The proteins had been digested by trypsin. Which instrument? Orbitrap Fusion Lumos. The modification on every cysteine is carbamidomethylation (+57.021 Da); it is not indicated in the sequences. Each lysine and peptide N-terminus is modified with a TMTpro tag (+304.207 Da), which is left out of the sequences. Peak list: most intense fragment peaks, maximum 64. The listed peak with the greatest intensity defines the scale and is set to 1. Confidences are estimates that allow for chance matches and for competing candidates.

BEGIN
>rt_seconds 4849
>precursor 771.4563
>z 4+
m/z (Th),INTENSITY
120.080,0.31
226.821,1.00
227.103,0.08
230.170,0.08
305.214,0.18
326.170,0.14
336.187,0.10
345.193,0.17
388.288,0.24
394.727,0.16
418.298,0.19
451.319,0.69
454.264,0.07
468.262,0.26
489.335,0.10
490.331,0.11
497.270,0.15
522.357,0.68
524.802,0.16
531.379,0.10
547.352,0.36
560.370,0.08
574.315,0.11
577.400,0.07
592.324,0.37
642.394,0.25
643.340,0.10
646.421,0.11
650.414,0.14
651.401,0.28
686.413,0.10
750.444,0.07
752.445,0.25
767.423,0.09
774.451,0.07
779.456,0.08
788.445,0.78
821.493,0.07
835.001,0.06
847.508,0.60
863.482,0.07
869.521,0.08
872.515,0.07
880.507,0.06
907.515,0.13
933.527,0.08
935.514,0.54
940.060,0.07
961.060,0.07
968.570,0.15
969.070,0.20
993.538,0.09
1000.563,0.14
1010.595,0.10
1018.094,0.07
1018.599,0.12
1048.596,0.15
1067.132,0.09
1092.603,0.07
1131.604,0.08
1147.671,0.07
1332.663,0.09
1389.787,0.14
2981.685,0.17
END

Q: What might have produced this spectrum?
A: EGTPVFLVGGKPEVLAQTEAK
Probability correct: 0.99
Competing matches: none close

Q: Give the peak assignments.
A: 451.32 (y1+), 522.36 (y2+), 651.40 (y3+), 752.45 (y4+), 880.51 (y5+), 1389.79 (y10+), 940.06 (y12++), 968.57 (y13++), 1018.09 (y14++), 592.32 (b3+), 788.45 (b5+), 935.51 (b6+), 1048.60 (b7+), 1147.67 (b8+), 847.51 (b11++), 863.48 (y5-NH3+), 933.53 (y6-H2O+), 574.32 (b3-H2O+), 907.52 (a6+), 227.10 (int PE), 326.17 (int PEV), 490.33 (int GK), 547.35 (int GGK), 646.42 (int VGGK), 120.08 (immonium F), 305.21 (tag ion), 969.07 (y13++ isotope), 1018.60 (y14++ isotope)